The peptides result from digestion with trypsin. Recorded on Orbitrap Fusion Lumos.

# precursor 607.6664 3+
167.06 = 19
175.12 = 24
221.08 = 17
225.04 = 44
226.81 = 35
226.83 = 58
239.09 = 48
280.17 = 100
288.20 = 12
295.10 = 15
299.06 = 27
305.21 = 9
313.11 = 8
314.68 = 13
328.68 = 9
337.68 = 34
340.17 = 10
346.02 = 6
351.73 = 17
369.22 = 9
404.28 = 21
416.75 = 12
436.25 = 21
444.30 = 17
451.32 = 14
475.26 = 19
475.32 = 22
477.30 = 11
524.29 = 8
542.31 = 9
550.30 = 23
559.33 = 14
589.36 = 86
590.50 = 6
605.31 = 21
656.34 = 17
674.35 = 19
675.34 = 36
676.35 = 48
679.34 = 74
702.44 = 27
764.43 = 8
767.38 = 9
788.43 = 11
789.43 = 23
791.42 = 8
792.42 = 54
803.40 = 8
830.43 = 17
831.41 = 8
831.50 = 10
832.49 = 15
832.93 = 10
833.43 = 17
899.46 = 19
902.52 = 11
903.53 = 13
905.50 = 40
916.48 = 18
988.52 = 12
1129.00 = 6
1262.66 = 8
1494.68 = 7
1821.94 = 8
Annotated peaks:
  280.17 y4++
  679.34 b3
  792.42 b4
  905.50 b5
  337.68 y5++
  175.12 y1
  550.30 b2
  436.25 b1
  899.46 y7-NH3
  674.35 y5
  916.48 y7
  656.34 y5-H2O
  444.30 y3
  559.33 y4
  288.20 y2
  542.31 y4-NH3
  328.68 y5-H2O++
  305.21 whole tag
  803.40 y6
  764.43 a4
  1262.66 b8
Putative IDs:
* (tmtpro)-MNELLIEN(deam)DRLR, probability 50%
* (tmtpro)-MNELLLEN(deam)DRLR, probability 50%
Leucine and isoleucine cannot be told apart here.
Observed mass: 1819.977 Da